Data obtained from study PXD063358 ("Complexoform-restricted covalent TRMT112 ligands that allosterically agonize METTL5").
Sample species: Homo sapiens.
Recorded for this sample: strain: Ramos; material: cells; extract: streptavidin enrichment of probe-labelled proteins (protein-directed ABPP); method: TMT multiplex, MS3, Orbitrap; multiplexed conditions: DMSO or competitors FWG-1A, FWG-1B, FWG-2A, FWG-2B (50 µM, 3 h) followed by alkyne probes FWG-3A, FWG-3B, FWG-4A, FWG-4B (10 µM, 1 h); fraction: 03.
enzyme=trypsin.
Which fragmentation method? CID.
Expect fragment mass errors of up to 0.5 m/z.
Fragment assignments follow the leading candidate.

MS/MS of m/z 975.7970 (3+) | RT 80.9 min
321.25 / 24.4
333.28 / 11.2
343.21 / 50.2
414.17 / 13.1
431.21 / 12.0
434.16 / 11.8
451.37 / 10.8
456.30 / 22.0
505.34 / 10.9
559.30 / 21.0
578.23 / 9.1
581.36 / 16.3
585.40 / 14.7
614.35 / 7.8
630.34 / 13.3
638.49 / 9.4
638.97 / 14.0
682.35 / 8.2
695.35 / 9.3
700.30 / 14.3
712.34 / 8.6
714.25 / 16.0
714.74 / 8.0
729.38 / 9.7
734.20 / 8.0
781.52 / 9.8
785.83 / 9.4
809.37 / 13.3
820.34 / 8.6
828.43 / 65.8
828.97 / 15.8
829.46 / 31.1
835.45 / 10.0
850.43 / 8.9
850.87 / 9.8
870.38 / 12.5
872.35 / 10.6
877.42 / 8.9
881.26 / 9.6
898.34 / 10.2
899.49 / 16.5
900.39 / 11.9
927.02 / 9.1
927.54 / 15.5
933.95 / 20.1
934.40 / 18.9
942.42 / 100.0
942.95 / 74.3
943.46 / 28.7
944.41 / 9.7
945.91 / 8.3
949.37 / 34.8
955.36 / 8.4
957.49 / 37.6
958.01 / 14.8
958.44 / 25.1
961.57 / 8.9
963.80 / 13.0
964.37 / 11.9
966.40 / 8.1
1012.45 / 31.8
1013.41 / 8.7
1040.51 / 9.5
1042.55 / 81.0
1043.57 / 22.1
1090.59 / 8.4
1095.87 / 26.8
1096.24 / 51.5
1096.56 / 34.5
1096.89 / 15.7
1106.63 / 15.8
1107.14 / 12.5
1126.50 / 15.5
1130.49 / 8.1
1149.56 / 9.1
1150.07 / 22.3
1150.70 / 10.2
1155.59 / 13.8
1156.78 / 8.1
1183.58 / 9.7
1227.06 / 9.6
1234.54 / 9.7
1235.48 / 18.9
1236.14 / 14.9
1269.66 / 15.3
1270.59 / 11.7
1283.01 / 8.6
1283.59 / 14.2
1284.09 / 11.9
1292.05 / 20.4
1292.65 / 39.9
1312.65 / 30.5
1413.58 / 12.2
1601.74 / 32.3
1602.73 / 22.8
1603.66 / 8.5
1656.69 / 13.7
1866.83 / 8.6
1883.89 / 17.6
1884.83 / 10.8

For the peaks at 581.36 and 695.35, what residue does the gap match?
Observed 113.99, residue mass 114.04, matched to asparagine (N).

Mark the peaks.
942.42 b14++, 1042.55 y9, 828.43 y7, 343.21 y3, 957.49 y17++, 1012.45 b6, 1312.65 b9, 1043.57 y9 M+1, 456.30 y4, 1292.05 b20++, 1235.48 b19++, 1883.89 b14, 899.49 b5, 581.36 b2, 714.25 y6, 1106.63 b17++, 828.97 b12++, 927.54 y8, 1126.50 b7, 1269.66 y11, 585.40 y5, 1155.59 y10, 1656.69 b12, 1413.58 b10, 1270.59 y11 M+1, 1884.83 b14 M+1, 1183.58 b8, 1040.51 b16-H2O++, 695.35 b3, 1013.41 b6 M+1, 1156.78 y10 M+1

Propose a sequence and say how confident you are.
[TMTpro]-EFNGM[Oxidation]INGETNENIDVNEELPAR
How sure: 0.99